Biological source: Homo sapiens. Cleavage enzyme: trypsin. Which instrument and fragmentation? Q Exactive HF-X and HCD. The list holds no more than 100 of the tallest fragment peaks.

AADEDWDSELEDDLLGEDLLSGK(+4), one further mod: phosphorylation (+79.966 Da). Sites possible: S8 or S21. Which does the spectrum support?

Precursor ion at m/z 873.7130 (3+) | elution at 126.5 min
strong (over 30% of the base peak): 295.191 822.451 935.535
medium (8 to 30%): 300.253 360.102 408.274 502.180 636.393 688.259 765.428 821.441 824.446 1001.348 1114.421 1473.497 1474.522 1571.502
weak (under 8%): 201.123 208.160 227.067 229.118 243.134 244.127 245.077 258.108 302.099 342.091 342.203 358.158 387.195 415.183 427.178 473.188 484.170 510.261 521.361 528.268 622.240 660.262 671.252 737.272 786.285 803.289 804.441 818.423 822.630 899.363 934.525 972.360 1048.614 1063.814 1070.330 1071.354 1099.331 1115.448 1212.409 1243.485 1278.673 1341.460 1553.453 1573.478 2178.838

y3+ at 295.191, y8+ at 822.451 and y9+ at 935.535 can be explained by S8 but not by S21. The modified residue is S8: AADEDWDS(ph)ELEDDLLGEDLLSGK(+4).

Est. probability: 99%
Ions assigned: [(201.123, "LS internal"), (208.160, "y2+"), (227.067, "DE-H2O internal"), (229.118, "DL internal"), (243.134, "EL internal"), (245.077, "DE internal"), (258.108, "b3+"), (295.191, "y3+"), (302.099, "GED internal"), (342.091, "DED-H2O internal"), (342.203, "DLL internal"), (358.158, "LED internal"), (360.102, "DED internal"), (408.274, "y4+"), (415.183, "LGED internal"), (473.188, "LEDD internal"), (484.170, "b5-H2O+"), (502.180, "b5+"), (521.361, "y5+"), (636.393, "y6+"), (660.262, "a6+"), (688.259, "b6+"), (765.428, "y7+"), (803.289, "b7+"), (804.441, "y8-H2O+"), (822.451, "y8+"), (935.535, "y9+"), (1001.348, "b9-H3PO4+"), (1048.614, "y10+"), (1099.331, "b9+"), (1114.421, "b10-H3PO4+"), (1212.409, "b10+"), (1243.485, "b11-H3PO4+"), (1278.673, "y12+"), (1341.460, "b11+"), (1571.502, "b13+")]